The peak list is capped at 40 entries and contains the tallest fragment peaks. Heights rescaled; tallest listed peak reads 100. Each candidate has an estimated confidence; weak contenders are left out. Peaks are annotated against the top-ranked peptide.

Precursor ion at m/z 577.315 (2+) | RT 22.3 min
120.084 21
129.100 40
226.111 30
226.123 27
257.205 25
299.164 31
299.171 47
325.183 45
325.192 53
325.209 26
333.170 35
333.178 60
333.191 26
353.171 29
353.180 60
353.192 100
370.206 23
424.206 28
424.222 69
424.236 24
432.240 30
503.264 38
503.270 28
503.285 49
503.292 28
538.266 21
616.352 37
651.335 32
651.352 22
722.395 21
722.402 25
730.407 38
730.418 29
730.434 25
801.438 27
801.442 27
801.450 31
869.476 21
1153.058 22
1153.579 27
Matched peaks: y(3) +DKA = 333.18; y(4) +V = 432.24; y(5) +A = 503.29; y(7) +NI = 730.41; y(8) +A = 801.45; b(4) = 353.18; b(5) +A = 424.22; b(6) +N = 538.27; b(7) +I = 651.35; b(8) +A = 722.40; int. LAN = 299.17
ID: [Gln->pyro-Glu]-QGALANIAVDKA
Est. probability: 0.99
Modifications: cyclisation to pyroglutamate on the N-terminus
Elemental formula: C50H84N14O17
Monoisotopic mass: 1152.6139 Da
Cleavages seen: 6 of 11
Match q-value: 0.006
Source protein: HLA class II histocompatibility antigen, DR alpha chain (HLA-DRA, P01903)
Location: 82-93
Species: Homo sapiens
Precursor neutral mass: 1152.615 Da
Residues the ladder does not order: Q1-L4, D10-A12

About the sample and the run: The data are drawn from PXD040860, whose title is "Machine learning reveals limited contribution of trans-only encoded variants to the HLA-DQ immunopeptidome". Sample origin: Homo sapiens. HLA-DQ affinity purification with SPVL3 antibody from cell pellets, acid elution, offline C18 RP-HPLC fractionation at pH 2 (2-min fractions), with iRT peptides added; nanoLC C18 gradient, TripleTOF 5600, positive mode IDA with CID. The sample: run type: fraction series; strain: IHW09090; material: HLA-homozygous B lymphoblastoid cells; medium: RPMI with 15% fetal bovine serum and sodium pyruvate; extract: HLA-DQ-bound peptides (SPVL3 antibody affinity eluate); fraction: RP-HPLC fraction 21. The samples were not digested with a protease. Which instrument? TripleTOF 5600.